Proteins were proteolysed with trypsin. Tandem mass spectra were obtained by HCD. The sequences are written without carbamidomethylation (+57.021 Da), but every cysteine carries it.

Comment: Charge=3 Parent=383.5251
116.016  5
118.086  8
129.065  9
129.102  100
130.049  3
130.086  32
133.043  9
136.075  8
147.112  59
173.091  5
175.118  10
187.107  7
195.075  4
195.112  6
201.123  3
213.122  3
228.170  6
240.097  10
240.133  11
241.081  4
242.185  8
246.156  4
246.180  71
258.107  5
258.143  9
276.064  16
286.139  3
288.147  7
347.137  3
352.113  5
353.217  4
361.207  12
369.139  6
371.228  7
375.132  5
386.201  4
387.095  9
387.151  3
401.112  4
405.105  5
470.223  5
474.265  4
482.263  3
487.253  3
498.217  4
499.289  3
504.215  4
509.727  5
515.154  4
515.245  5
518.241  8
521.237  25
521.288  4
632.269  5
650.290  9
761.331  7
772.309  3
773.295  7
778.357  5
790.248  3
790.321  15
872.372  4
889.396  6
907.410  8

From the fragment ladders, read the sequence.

In neutral form, the 3+ precursor at m/z 383.5251 has a mass of 1147.553 Da.

y ladder, read from the C-terminal end, beginning with water plus a proton (19.018):
y1 147.112: +128.094 = K
y2 246.180: +99.068 = V
y3 361.207: +115.027 = D
y4 521.237: +160.030 = C(+57.02)
MH+ exceeds the last y ion by 627.32, corresponding to an unresolved gap

Starting from a proton (1.007), the b series reads from the N-terminus:
b2 242.185: +241.178 = a gap (could be K + L/I, in either order)
b3 371.228: +129.043 = E
b4 499.289: +128.061 = Q

Across the two ladders, b 499.289 to the complement of y 521.237: 129.04 = E

Result: [241.178 Da]EQECDVK, incomplete where a mass is shown.

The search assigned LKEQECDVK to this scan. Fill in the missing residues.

241.178 = LK (calculated 241.179)
Whole peptide: calculated 1147.554 Da, measured 1147.553.

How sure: 99%
Peaks accounted for:
- y_1-H2O, 129.102
- y_1-NH3, 130.086
- imm C(cam), 133.043
- y_1, 147.112
- y_2-H2O, 228.170
- b_2, 242.185
- y_2, 246.180
- b_3-H2O, 353.217
- y_3, 361.207
- EQE-H2O internal, 369.139
- b_3, 371.228
- CDV internal, 375.132
- KEQ internal, 386.201
- ECD-H2O internal, 387.095
- EQE internal, 387.151
- ECD internal, 405.105
- b_4-NH3, 482.263
- b_4, 499.289
- y_4-NH3, 504.215
- y_8-NH3²⁺, 509.727
- KEQE internal, 515.245
- y_8²⁺, 518.241
- y_4, 521.237
- y_5-H2O, 632.269